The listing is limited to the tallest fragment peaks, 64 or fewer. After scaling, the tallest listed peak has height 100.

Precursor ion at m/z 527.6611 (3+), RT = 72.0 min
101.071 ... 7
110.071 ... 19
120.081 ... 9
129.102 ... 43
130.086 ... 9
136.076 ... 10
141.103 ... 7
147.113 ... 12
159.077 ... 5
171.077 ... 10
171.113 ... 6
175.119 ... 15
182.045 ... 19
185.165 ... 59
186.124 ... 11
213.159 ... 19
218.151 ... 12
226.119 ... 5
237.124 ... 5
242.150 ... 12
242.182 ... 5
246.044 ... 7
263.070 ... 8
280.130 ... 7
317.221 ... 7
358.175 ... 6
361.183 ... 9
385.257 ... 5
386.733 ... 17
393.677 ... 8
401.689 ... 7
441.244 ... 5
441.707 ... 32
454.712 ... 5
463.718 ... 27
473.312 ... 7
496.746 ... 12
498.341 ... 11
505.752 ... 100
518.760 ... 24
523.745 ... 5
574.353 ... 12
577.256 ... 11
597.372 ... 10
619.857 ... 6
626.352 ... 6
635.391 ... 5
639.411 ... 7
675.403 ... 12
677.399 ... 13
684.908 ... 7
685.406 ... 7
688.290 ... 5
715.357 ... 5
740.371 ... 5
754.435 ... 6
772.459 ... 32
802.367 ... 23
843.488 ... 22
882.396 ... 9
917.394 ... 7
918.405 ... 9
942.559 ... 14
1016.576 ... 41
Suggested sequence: VILQK(cam)VAPTTGVVAK 70%
Neutral mass: 1579.961 Da
Annotated peaks: Imm-Q = 101.071, y1-H2O = 129.102, y1-NH3 = 130.086, y1 = 147.113, a2 = 185.165, b2 = 213.159, y2 = 218.151, y3 = 317.221, y8 2+ = 386.733, y5 = 473.312, y6 = 574.353, y12-NH3 2+ = 619.857, b5 = 639.411, y7 = 675.403, y13 2+ = 684.908, y13 2+ M+1 = 685.406, y8-H2O = 754.435, y8 = 772.459, y9 = 843.488, y10 = 942.559

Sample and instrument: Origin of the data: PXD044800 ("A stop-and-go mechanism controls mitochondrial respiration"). The sample comes from Saccharomyces cerevisiae. Conditions of this sample: material: mitochondria. The protease used was trypsin. Analysis was carried out on Orbitrap Exploris 480.